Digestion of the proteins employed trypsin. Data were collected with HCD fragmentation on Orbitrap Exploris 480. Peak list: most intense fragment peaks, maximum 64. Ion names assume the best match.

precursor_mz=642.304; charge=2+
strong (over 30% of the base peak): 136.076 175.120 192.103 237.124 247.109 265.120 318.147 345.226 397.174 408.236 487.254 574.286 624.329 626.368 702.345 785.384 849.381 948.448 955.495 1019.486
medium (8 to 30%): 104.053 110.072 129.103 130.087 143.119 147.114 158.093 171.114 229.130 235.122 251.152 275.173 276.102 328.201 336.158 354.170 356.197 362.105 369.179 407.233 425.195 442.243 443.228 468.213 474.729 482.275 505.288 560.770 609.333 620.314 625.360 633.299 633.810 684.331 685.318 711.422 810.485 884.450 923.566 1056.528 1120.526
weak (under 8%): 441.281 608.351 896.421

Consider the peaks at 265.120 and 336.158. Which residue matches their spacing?
The residue matching the gap of 71.038 is alanine (A), residue mass 71.037.

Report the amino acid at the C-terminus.
That is lysine (K).

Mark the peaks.
y1+: 147.114
y3+: 275.173
y5+: 487.254
y6+: 574.286
y7+: 702.345
y8+: 849.381
y8++: 425.195
y9+: 948.448
y9++: 474.729
y10+: 1019.486
y11+: 1120.526
y11++: 560.770
b2+: 265.120
b3+: 336.158
y1-H2O+: 129.103
y1-NH3+: 130.087
y7-H2O+: 684.331
y7-NH3+: 685.318
y8-CH4SO+: 785.384
y9-CH4SO+: 884.450
y10-CH4SO+: 955.495
b2-H2O+: 247.109
b3-H2O+: 318.147
a2+: 237.124
precursor-H2O++: 633.299
int(AV-CO): 143.119
int(AV): 171.114
int(M[Oxidation]Q): 276.102
M immonium: 104.053
Y immonium: 136.076

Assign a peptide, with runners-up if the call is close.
{"YTAVM[Oxidation]QSPDGAK": 0.99}

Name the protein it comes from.
Lipoprotein, putative (DVU_3352, Q725S2, Nitratidesulfovibrio vulgaris), residues 62 to 73.